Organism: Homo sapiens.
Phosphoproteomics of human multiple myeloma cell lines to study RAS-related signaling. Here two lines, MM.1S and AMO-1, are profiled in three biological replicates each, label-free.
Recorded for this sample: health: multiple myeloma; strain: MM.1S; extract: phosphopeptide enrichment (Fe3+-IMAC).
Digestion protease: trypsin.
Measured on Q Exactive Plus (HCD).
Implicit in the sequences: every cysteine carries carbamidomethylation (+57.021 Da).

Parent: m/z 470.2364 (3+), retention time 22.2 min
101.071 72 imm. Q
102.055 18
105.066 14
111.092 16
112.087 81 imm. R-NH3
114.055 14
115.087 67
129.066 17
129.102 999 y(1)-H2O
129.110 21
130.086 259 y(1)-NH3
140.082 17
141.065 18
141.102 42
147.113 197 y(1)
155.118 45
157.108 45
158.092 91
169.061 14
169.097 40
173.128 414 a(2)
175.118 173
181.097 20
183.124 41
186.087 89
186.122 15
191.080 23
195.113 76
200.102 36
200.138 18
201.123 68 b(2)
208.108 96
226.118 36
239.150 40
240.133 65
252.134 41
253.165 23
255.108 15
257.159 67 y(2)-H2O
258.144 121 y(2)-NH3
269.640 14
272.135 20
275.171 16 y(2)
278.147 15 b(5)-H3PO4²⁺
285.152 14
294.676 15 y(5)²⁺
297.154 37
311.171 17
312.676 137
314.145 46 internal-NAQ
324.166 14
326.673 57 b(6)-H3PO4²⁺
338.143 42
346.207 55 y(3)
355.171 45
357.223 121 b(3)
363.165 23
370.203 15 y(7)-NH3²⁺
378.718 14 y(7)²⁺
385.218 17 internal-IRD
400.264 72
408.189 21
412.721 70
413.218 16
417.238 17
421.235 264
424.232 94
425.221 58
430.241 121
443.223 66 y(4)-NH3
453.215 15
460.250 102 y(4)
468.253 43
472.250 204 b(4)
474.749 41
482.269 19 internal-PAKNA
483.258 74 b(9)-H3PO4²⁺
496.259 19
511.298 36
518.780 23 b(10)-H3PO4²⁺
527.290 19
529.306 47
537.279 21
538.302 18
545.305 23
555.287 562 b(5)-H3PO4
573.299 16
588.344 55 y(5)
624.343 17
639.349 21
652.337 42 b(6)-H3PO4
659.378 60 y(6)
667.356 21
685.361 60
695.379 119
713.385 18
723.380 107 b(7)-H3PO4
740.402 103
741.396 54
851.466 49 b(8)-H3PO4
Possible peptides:
  SIRDT[+79.9663]PAKNAQK | 0.99
Elemental formula: C55H98N19O22P | Theoretical neutral mass: 1407.6871 Da | Mass error: +0.2 ppm | Intensity explained: 57% | Taxon: Homo sapiens